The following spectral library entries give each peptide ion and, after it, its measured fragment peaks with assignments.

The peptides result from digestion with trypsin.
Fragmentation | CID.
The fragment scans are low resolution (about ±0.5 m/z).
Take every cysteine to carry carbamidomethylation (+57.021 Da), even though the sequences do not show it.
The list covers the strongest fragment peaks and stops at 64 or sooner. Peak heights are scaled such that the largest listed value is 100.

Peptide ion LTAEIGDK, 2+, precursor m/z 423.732
414.8=100 p-H2O^2+
632.1=64 y6
633.1=27 y6 iso1
415.7=26
215.1=26 b2
187.1=12 a2
733.1=8 y7
142.1=7
319.1=6 y3
634.1=6
561.1=5 y5
432.1=5 y4
534.1=5
406.3=4
393.1=4
152.0=4
450.2=3
216.0=3
411.8=3
734.1=3 y7 iso1
268.1=3 b3-H2O
417.3=3
562.2=3
197.0=3 b2-H2O
336.2=3
541.6=2
418.0=2
718.1=2
743.1=2
169.1=2
528.1=2
129.1=2
526.2=2
412.4=2
384.0=2
413.9=2
563.1=2
689.1=2
188.0=2
474.9=1
533.3=1
201.1=1
744.1=1
735.1=1
543.2=1
588.3=1
529.2=1
376.9=1
147.0=1
535.2=1
513.8=1
526.9=1
433.0=1 y4 iso1
397.8=1
631.4=1
367.9=1
719.0=1
Match confidence: near certain, 99%

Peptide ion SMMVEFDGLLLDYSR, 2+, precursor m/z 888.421
871.3=100
1156.1=78
540.1=65 y4
850.3=55
861.7=51
863.0=47
851.2=47
653.0=46 y5
876.6=44
880.0=43
879.2=42
839.0=38
864.3=38
872.5=37
869.4=36
870.4=35
877.9=35
767.0=31
766.2=31 y6
852.0=30
841.1=30
832.7=27
738.2=27
1157.0=27
865.1=26
776.1=26
428.9=26
1052.3=25
765.1=25
1123.2=25 b10
718.1=25
866.1=24
843.9=23
1036.8=22
1218.3=22 b11-H2O
859.5=21
992.3=21 b9-H2O
1237.2=21
739.1=21
1327.2=20
936.1=20
425.1=20 y3
815.6=20
822.5=19
623.0=19
853.6=19
787.1=19
847.4=18
831.5=18
552.1=18
849.2=18
1051.2=18 y9
829.3=17
1124.1=16 b10 iso1
844.9=16
1198.1=16
715.1=16
1038.2=16
857.6=16
770.4=16
1010.6=16
858.4=16
963.3=15
789.8=15
Match confidence: very likely, 85%
Also possible: SMMVEFDGILIDYSR (long shot, 15%)